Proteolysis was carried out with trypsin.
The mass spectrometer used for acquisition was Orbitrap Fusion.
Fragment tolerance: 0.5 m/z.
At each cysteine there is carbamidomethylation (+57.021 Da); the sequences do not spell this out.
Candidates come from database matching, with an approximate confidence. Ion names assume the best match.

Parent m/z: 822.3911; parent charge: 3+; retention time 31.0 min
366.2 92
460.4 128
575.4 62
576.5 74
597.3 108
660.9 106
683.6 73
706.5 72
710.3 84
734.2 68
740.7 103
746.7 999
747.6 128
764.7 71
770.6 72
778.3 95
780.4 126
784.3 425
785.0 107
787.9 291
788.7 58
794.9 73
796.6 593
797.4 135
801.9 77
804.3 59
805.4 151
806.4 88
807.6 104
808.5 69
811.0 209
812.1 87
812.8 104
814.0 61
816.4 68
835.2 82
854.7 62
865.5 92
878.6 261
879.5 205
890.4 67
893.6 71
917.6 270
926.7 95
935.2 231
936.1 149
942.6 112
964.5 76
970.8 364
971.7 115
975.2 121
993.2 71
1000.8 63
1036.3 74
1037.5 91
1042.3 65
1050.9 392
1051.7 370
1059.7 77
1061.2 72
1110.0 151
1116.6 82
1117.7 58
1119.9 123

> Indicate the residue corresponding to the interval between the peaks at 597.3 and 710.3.
Subtraction gives 113.0, which matches the residue mass of leucine or isoleucine (L/I) (113.1).

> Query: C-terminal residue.
That is lysine (K).

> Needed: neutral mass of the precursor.
Taking the proton mass 1.00728 off the m/z and then multiplying by 3 gives 2464.151 Da.

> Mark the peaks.
y8 (865.5); y10 +GH (1059.7); y11 +G (1116.6); y13(2+) +GF (660.9); y16(2+) +NSF (835.2); y17(2+) +S (878.6); y19(2+) +AI (970.8); y20(2+) +C (1050.9); y21(3+) +H (746.7); y22(3+) +I (784.3); b3 +DIH (366.2); b5 +CA (597.3); b6 +I (710.3); b19(2+) (1000.8); b20(2+) +A (1036.3); y15(2+) or y22-H2O(3+) (778.3); y18(2+) or b18-H2O(2+) (935.2); y11+i (1117.7)

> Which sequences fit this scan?
DIHCAISNSFGFGGHNATLAFTK (99%)